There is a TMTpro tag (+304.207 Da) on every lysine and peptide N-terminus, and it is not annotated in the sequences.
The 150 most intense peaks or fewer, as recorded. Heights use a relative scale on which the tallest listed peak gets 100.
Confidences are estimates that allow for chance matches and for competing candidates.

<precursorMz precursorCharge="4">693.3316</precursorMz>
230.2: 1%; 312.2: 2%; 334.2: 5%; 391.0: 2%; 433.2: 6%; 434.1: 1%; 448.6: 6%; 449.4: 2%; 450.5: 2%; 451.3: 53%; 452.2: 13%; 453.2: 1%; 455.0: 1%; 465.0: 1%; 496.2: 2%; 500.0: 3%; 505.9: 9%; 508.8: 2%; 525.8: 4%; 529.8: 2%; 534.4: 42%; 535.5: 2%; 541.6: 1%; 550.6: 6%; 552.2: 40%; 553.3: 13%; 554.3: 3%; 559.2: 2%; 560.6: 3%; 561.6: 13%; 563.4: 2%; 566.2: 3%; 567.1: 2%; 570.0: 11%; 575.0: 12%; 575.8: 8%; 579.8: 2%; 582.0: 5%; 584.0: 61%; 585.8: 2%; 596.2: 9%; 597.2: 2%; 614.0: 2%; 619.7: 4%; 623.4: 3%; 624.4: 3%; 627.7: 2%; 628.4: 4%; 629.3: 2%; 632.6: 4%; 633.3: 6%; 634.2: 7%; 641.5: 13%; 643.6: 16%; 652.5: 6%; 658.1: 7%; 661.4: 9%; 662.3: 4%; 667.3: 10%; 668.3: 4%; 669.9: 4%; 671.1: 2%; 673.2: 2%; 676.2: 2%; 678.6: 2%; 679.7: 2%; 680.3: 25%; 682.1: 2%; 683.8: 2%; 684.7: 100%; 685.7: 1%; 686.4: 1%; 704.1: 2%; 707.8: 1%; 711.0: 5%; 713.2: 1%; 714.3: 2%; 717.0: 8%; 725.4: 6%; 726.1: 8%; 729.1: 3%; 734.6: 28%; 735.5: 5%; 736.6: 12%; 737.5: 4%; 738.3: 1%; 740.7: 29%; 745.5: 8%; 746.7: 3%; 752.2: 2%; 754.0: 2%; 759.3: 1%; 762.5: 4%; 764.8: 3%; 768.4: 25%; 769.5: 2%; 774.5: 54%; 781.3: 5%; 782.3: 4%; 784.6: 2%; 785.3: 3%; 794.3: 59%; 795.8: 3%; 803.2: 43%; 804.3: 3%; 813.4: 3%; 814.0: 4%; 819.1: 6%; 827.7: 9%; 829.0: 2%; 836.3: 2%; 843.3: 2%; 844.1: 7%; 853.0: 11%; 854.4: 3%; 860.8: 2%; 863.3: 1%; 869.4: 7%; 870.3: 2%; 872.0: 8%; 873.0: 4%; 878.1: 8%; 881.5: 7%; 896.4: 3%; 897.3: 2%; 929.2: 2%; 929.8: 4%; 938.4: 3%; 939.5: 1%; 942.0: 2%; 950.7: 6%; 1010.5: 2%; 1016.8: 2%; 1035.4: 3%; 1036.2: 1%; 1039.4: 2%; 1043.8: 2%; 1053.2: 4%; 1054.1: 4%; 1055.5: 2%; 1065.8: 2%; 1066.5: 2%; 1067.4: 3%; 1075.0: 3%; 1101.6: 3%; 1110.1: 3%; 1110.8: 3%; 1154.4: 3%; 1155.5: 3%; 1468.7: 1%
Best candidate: QYANDNGVDGEWTYDDATK
Est. probability: 99%
Modifications: only the fixed ones
Molecular formula: C108[13C]14H178N26[15N]4O43
Share of listed intensity explained: 31%
Bond coverage: 14 of 18
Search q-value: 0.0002
From protein: Immunoglobulin G-binding protein G (spg, P06654)
Observed mass: 2769.297 Da
Fragment annotation:
451.3,y(1)
452.2,y(1) 13C
505.9,b(6)++
552.2,y(2)
553.3,y(2) 13C
584.0,b(8)++
596.2,b(2)
597.2,b(2) 13C
623.4,y(3)
641.5,b(9)++
667.3,b(3)
668.3,b(3) 13C
734.6,b(11)++
745.5,y(10)++
781.3,b(4)
803.2,y(11)++
827.7,b(12)++
872.0,y(13)-H2O++
878.1,b(13)++
896.4,b(5)
897.3,b(5) 13C
1067.4,b(7)

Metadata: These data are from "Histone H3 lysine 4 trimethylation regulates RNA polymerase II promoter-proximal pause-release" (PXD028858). The biological source of the sample is Mus musculus. The sample: strain: E14 embryonic stem cells, DPY30-mAID; material: cells; extract: immunoprecipitate; mixed conditions: vehicle (DMSO) 0 h and auxin 8 h; anti-RNA polymerase II and IgG control pull-downs. Enzyme used for proteolysis: trypsin. Instrument: Orbitrap Fusion Lumos; fragmentation: CID. Fragment tolerance: 0.5 m/z.